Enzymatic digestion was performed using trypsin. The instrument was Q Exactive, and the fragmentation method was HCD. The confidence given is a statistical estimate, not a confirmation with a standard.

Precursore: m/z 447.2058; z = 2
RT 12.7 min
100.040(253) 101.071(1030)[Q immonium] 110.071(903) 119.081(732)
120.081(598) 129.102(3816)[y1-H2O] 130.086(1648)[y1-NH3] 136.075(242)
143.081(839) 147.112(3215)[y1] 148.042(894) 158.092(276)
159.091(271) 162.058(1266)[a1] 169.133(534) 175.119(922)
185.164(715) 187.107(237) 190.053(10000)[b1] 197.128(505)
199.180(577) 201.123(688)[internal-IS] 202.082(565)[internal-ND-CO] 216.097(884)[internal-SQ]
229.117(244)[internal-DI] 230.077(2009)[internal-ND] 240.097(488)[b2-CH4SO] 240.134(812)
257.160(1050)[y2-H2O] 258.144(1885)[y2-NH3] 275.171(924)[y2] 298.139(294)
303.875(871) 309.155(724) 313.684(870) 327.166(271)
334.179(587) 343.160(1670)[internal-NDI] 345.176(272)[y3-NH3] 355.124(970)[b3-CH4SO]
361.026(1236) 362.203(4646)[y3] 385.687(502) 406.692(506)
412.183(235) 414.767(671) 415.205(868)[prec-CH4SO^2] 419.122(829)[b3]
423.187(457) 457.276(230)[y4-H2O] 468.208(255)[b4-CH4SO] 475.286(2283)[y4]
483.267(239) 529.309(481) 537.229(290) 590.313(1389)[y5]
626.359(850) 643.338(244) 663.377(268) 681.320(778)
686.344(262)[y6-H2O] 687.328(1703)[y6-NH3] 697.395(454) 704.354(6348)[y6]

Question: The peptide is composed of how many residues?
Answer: Residue count: 7.

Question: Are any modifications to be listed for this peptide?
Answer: Yes, this peptide carries acetylation on the N-terminus and oxidation on M1.

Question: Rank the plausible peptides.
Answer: (+42.01)-M(+15.99)NDISQK
P(correct): 0.99

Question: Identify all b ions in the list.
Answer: b1 and b3.

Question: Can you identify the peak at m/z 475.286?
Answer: The identity of the m/z 475.286 peak is y4: the last 4 residues (ISQK), charge 1+.